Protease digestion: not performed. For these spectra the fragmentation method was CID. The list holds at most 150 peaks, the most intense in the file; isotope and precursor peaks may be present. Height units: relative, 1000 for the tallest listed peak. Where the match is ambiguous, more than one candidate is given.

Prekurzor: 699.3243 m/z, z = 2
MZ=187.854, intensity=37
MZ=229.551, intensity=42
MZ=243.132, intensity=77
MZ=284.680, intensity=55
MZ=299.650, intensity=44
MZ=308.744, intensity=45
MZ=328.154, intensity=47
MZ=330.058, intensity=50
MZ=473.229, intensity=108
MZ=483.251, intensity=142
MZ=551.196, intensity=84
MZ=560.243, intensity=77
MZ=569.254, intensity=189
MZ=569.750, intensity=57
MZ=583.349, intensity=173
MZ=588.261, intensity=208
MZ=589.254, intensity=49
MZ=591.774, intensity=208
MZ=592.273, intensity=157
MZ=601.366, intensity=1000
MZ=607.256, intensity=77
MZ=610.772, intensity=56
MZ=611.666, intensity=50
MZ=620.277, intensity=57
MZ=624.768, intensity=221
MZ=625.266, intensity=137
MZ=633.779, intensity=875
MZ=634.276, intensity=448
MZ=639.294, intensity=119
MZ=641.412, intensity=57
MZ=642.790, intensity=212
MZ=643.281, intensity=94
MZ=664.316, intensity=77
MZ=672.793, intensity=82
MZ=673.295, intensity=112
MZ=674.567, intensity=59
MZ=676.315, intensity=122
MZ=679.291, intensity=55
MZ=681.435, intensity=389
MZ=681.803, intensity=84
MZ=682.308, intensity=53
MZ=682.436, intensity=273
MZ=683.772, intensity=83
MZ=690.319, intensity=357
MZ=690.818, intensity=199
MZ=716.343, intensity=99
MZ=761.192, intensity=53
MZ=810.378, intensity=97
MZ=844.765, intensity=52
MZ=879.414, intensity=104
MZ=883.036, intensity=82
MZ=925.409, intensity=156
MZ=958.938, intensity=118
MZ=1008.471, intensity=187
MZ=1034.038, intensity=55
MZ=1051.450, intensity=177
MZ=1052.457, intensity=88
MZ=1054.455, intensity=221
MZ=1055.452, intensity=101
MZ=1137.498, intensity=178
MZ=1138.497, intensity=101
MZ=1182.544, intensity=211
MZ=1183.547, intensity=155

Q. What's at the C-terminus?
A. Leucine or isoleucine (L/I)

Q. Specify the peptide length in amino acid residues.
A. A total of 11 residues.

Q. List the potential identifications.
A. {"SQKEDKYEEEI": 0.99}

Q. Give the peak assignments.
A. 810.378 = y6, 925.409 = y7, 1054.455 = y8, 1182.544 = y9, 591.774 = y9 2+, 473.229 = b4, 588.261 = b5, 716.343 = b6, 879.414 = b7, 1008.471 = b8, 1137.498 = b9, 569.254 = b9 2+, 633.779 = b10 2+, 243.132 = y2-H2O, 560.243 = b9-H2O 2+, 624.768 = b10-H2O 2+, 690.319 = precursor-H2O 2+, 551.196 = internal-YEEE, 592.273 = y9 2+ M+1, 625.266 = b10-H2O 2+ M+1, 634.276 = b10 2+ M+1, 690.818 = precursor-H2O 2+ M+1, 1055.452 = y8 M+1, 1138.497 = b9 M+1, 1183.547 = y9 M+1